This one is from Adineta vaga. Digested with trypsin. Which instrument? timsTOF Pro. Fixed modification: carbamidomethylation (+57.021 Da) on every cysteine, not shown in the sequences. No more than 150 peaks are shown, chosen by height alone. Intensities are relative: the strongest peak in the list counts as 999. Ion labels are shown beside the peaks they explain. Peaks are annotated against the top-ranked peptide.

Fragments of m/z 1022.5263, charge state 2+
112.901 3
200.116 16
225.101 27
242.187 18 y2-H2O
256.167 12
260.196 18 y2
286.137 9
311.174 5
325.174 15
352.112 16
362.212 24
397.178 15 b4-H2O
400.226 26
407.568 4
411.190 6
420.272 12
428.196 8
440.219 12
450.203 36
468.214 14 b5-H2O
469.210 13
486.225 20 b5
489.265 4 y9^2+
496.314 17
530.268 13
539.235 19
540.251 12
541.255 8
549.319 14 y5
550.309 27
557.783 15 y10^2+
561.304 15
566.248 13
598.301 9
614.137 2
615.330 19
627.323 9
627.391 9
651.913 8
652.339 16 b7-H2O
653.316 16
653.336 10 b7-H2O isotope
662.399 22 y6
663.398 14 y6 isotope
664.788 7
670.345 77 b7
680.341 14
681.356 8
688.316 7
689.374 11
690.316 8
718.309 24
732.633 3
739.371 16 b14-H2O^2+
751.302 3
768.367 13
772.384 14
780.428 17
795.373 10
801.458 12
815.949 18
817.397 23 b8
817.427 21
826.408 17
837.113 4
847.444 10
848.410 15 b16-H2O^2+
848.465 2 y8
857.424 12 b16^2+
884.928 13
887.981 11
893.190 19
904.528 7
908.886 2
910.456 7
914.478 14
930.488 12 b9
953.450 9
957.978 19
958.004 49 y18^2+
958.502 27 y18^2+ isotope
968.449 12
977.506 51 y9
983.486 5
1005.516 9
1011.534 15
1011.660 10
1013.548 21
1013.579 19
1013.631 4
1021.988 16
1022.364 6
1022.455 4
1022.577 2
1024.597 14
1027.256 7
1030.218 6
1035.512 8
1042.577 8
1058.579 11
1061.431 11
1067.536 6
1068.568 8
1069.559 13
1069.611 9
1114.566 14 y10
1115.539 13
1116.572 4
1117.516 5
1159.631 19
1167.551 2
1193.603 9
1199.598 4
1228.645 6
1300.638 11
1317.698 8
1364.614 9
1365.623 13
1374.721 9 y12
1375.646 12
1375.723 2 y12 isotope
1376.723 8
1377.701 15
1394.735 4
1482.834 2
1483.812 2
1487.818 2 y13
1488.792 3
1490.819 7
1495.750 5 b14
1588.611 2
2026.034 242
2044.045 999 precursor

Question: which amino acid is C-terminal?
Lysine [K].

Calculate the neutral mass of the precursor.
2043.038 Da, obtained as 2 × (m/z − 1.00728).

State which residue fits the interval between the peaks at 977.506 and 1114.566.
Gap of 137.060 observed, consistent with residue mass 137.059 for histidine (H).

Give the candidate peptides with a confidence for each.
1) EPTSAALFLHEADIMSALK - 0.99

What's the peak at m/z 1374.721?
m/z 1374.721 = y12; the last 12 residues (FLHEADIMSALK), charge 1+.

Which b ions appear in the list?
b5, b7, b8, b9, b14 and b16.

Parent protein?
Tyrosine-protein kinase (XAT740_LOCUS22469, A0A814UTQ7, Adineta ricciae), residues 193 to 211 (other genes whose proteins hold it: 1).

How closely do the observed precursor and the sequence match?
The expected m/z is 1022.5246, making the error +1.6 ppm.